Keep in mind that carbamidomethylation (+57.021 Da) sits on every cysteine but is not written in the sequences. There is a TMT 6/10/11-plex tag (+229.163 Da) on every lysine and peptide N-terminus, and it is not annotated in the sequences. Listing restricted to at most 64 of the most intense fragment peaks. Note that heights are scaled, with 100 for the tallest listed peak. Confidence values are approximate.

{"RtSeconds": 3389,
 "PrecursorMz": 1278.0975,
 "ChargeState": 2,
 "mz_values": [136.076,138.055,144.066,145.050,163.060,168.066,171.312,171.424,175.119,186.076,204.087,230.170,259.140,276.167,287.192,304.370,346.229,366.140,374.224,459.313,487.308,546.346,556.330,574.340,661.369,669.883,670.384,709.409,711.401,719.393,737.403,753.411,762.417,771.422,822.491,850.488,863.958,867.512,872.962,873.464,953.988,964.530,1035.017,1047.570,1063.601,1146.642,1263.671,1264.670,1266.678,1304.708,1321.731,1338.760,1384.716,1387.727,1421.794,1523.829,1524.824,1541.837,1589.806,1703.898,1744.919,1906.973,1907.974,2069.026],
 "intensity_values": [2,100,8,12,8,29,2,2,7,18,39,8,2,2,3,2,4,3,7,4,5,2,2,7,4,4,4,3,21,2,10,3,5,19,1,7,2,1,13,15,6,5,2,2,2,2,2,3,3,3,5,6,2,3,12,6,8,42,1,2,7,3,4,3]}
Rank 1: GSLSYLN(+1216.42)VTR
Confidence: 0.90
Other contenders: n/a
Modified residues: an N-glycan of composition HexNAc2Hex5 on N7
Elemental formula: C102[13C]4H176N17[15N]O53
Precursor error: +2.7 ppm
Explained intensity: 79%
Bonds covered: 9 of 9
Order taken from the database: none
Fragment ions:
136.076	immonium Y
138.055	HexNAc fragment oxonium
144.066	HexNAc fragment oxonium
168.066	HexNAc-2H2O oxonium
175.119	y1
186.076	HexNAc-H2O oxonium
204.087	HexNAc oxonium
230.170	intact tag
259.140	y2-NH3
276.167	y2
287.192	b1
346.229	a2
366.140	HexHexNAc oxonium
374.224	b2
459.313	a3
487.308	b3
546.346	a4
556.330	b4-H2O
574.340	b4
669.883	Y0²⁺
670.384	Y0²⁺ 13C
709.409	a5
719.393	b5-H2O
737.403	b5
771.422	Y1²⁺
822.491	a6
850.488	b6
872.962	Y2²⁺
873.464	Y2²⁺ 13C
953.988	Y3²⁺
964.530	b7
1035.017	Y4²⁺
1063.601	b8
1146.642	b9-H2O
1338.760	Y0
1541.837	Y1
1744.919	Y2
1906.973	Y3
1907.974	Y3 13C
2069.026	Y4

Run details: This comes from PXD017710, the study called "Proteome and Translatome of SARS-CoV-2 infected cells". Sample from Homo sapiens. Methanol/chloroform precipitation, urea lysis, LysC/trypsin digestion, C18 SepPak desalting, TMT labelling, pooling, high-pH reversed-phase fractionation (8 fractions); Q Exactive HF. Conditions of this sample: run type: fraction series; material: cells; fraction: 4. Proteolysis was carried out with trypsin. The instrument was Q Exactive HF, and the fragmentation method was HCD.